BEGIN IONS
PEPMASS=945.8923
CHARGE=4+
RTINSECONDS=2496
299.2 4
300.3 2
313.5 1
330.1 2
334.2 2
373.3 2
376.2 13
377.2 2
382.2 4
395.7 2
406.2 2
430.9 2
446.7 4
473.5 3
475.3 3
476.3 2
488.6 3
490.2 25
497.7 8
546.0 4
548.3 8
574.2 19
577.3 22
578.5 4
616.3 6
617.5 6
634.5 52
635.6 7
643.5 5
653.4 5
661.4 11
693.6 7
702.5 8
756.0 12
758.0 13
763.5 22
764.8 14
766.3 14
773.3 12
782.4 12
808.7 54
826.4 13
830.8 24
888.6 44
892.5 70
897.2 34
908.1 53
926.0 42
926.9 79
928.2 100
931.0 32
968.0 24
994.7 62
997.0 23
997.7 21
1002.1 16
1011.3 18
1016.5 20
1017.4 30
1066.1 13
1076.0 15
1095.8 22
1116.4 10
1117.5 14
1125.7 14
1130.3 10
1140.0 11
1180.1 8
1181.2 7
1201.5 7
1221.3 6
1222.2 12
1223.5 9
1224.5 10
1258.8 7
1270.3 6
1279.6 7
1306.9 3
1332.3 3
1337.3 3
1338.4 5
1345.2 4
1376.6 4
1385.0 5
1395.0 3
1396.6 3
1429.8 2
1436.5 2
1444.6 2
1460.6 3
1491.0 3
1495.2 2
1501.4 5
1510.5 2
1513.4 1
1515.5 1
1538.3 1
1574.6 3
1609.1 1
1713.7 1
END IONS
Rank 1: (tmt)-STGVSFWTQDS(ph)DENEQEQQS(ph)DTEEGSNK(tmt)
Conf.: 0.80
Alternatives: (tmt)-STGVSFWTQDS(ph)DENEQEQQSDT(ph)EEGSNK(tmt) - 0.20
Protein: Protein phosphatase 1 regulatory subunit 12A (PPP1R12A, O14974)
Location: 852-879
Precursor neutral mass: 3779.540 Da
Ion assignments, taking the likeliest candidate: 376.2 y1 | 377.2 y1 13C | 475.3 b3 | 490.2 y2 | 574.2 b4 | 577.3 y3 | 578.5 y3 13C | 634.5 y4 | 635.6 y4 13C | 643.5 b5-H2O | 653.4 y10-H3PO4^2 | 661.4 b5 | 702.5 y10^2 | 763.5 y5 | 766.3 y11^2 | 808.7 b6 | 830.8 y12^2 | 892.5 y6 | 994.7 b7 | 997.0 b15^2 | 1016.5 y15^2 | 1095.8 b8 | 1116.4 b17-H2O^2 | 1125.7 b17^2 | 1222.2 y18^2 | 1223.5 b9 | 1279.6 y19^2 | 1337.3 b20^2 | 1345.2 y21-H3PO4^2 | 1460.6 b23-H3PO4^2

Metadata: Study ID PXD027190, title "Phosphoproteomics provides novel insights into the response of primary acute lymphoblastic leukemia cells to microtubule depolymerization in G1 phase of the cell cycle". The biological source of the sample is Homo sapiens. The study asks which protein expression and phosphorylation changes follow microtubule depolymerization by vincristine in G1-phase primary acute lymphoblastic leukemia cells. Elutriated G1 cells were treated with vehicle or vincristine for 12 h, with or without palbociclib pretreatment to block death induction, in biological triplicate and measured by TMT-multiplexed phosphoproteomics and total proteomics. Sample conditions: strain: ALL-5 primary acute lymphoblastic leukemia cells; material: cells (G1 phase, elutriated); health: acute lymphoblastic leukemia; medium: Iscove's Modified Dulbecco's Medium with supplements; extract: phosphopeptide enriched (TiO2 and Fe-NTA). Enzyme: trypsin. The instrument in this experiment was Orbitrap Fusion Lumos. Fragments were measured at unit resolution, so match them within 0.5 m/z.